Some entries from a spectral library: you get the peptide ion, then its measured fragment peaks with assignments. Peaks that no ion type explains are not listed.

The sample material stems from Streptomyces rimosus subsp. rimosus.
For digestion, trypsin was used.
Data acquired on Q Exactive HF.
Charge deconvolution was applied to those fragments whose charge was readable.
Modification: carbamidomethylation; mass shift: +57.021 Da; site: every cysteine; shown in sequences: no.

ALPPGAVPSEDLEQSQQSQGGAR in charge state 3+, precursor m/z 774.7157
918.440/1000 = y(9)+
575.291/940 = y(6)+
422.240/919 = int. PPGAV
703.349/823 = y(7)+
1046.500/554 = y(10)+
831.406/524 = y(8)+
360.199/451 = y(4)+
1716.781/395 = y(16)+
185.129/371 = b(2)+
606.363/286 = b(7)+
488.259/256 = y(5)+
2138.013/255 = y(21)+
1029.475/250 = y(10)-NH3+
1028.488/247 = y(10)-H2O+
686.321/222 = y(7)-NH3+
901.417/215 = y(9)-NH3+
429.162/198 = int. PSED
323.172/184 = int. PPGA
671.288/181 = int. PSEDLE
175.119/163 = y(1)+
814.382/154 = y(8)-NH3+
1175.541/153 = y(11)+
226.119/129 = int. PGA
685.338/126 = y(7)-H2O+
813.398/107 = y(8)-H2O+
303.178/101 = y(3)+
Assignment confidence: 0.99

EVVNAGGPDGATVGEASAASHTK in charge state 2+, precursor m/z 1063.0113
1612.759/1000 = y(18)+
958.461/810 = y(10)+
1498.717/727 = y(16)+
1555.736/529 = y(17)+
1286.637/518 = y(14)+
1158.578/504 = y(12)+
1683.797/365 = y(19)+
1797.838/331 = y(20)+
1057.528/275 = y(11)+
229.119/252 = b(2)+
772.398/216 = y(8)+
472.254/194 = y(4)+
513.269/179 = b(5)+
701.359/177 = y(7)+
201.124/160 = a(2)+
1229.611/145 = y(13)+
214.119/140 = int. VN
1896.904/139 = y(21)+
495.259/136 = b(5)-H2O+
1878.890/127 = y(21)-H2O+
543.291/126 = y(5)+
385.220/123 = y(3)+
614.329/114 = y(6)+
1594.755/109 = y(18)-H2O+
1537.731/99 = y(17)-H2O+
328.187/99 = b(3)+
1480.701/98 = y(16)-H2O+
310.176/91 = b(3)-H2O+
610.282/90 = b(7)-NH3+
442.233/86 = b(4)+
901.440/83 = y(9)+
1401.662/68 = y(15)+
186.088/67 = int. NA
425.202/58 = b(4)-NH3+
285.156/57 = int. VNA
Assignment confidence: 0.99

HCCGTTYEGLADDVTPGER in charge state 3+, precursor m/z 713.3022
1066.373/1000 = b(9)+
888.408/819 = y(8)+
959.440/687 = y(9)+
458.237/624 = y(4)+
559.285/522 = y(5)+
773.381/459 = y(7)+
658.354/442 = y(6)+
717.245/296 = b(6)+
1009.353/264 = b(8)+
699.235/245 = b(6)-H2O+
880.308/228 = b(7)+
1129.552/184 = y(11)+
441.210/170 = y(4)-NH3+
862.298/165 = b(7)-H2O+
1048.362/160 = b(9)-H2O+
175.120/152 = y(1)+
1179.458/139 = b(10)+
302.100/99 = int. ADD
616.199/90 = b(5)+
293.114/87 = int. YE
298.098/84 = b(2)+
1480.549/76 = b(13)+
598.187/67 = b(5)-H2O+
187.072/64 = int. EG
171.113/64 = int. GL
852.315/54 = a(7)+
870.398/52 = y(8)-H2O+
1072.529/49 = y(10)+
201.124/46 = int. VT
991.344/42 = b(8)-H2O+
1038.380/41 = a(9)+
300.154/41 = int. EGL
265.119/39 = int. TY
1151.466/37 = a(10)+
173.129/35 = int. VT-CO
229.622/34 = y(4)++
Assignment confidence: 0.99

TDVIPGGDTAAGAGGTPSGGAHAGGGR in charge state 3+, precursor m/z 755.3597
1835.840/1000 = y(23)+
923.445/705 = y(11)+
316.151/589 = b(3)+
217.082/279 = b(2)+
1266.594/272 = y(16)+
1138.533/216 = y(14)+
327.131/187 = int. PGGD
1818.816/118 = y(23)-NH3+
288.155/94 = a(3)+
1337.627/94 = y(17)+
909.423/70 = b(10)-H2O+
346.184/64 = y(4)+
739.355/56 = y(9)+
417.223/53 = y(5)+
554.283/53 = y(6)+
1209.578/50 = y(15)+
175.120/47 = y(1)+
499.214/45 = int. PGGDTA
1081.514/44 = y(13)+
1024.480/31 = y(12)+
429.230/29 = b(4)+
428.177/29 = int. PGGDT
826.379/28 = y(10)+
622.312/22 = b(7)-H2O+
640.330/21 = b(7)+
212.102/20 = int. PGG
Assignment confidence: 0.99

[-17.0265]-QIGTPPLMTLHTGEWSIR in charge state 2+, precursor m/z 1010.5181
1637.848/1000 = y(14)+
1540.795/313 = y(13)+
2020.029/198 = precursor+
985.486/193 = y(8)+
1199.619/183 = y(10)+
1619.837/111 = y(14)-H2O+
848.426/106 = y(7)+
383.193/96 = b(4)+
1098.570/93 = y(9)+
308.197/82 = int. PPL
747.379/63 = y(6)+
365.182/61 = b(4)-H2O+
561.316/53 = y(4)+
1443.743/49 = y(12)+
439.237/47 = int. PPLM
175.119/46 = y(1)+
540.287/36 = int. PPLMT
462.236/32 = b(5)-H2O+
480.247/26 = b(5)+
690.376/25 = b(7)+
197.129/25 = a(2)+
375.236/19 = y(3)+
1522.782/19 = y(13)-H2O+
355.197/18 = a(4)+
1181.605/17 = y(10)-H2O+
159.076/17 = int. GT
653.373/15 = int. PPLMTL
282.144/15 = b(3)+
1172.614/14 = b(11)+
761.897/13 = y(13)-H2O++
225.124/13 = b(2)+
967.477/13 = y(8)-H2O+
672.372/12 = b(7)-H2O+
577.298/11 = b(6)+
215.139/11 = int. TL
Assignment confidence: 0.99